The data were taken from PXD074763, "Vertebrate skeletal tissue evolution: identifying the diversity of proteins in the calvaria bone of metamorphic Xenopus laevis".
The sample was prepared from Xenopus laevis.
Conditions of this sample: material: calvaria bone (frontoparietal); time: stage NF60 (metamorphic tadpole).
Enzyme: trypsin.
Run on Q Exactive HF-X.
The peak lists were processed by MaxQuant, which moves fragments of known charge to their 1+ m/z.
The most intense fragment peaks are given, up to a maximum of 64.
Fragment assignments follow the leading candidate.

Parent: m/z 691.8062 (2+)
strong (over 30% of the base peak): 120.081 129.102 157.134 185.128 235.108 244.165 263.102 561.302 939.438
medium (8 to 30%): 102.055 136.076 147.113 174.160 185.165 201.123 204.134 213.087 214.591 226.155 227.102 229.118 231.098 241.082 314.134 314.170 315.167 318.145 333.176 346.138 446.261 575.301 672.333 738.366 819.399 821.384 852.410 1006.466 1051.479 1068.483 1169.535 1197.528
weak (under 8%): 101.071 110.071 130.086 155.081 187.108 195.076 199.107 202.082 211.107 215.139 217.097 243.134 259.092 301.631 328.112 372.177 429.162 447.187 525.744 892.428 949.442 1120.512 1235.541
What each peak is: [(147.113, "y1"), (244.165, "y2"), (561.302, "y5"), (821.384, "y7"), (949.442, "y8"), (1006.466, "y9"), (1120.512, "y10"), (1235.541, "y11"), (263.102, "b2"), (129.102, "y1-H2O"), (130.086, "y1-NH3"), (226.155, "y2-H2O"), (672.333, "y6-H2O"), (235.108, "a2"), (318.145, "int PGY"), (447.187, "int EPGY"), (101.071, "immonium Q"), (102.055, "immonium E"), (120.081, "immonium F"), (136.076, "immonium Y")]
Hits:
1. FDNGQMEPGYPK [very high, 99%]
Error: +0.4 ppm; Backbone bonds with an ion: 8 of 11; Source protein: Matrix metalloproteinase-18-like (LOC108699276, A0A1L8FB35); Protein positions: 444-455; Precursor neutral mass: 1381.598 Da; Order not shown by the fragments: M6-E7, P8-Y10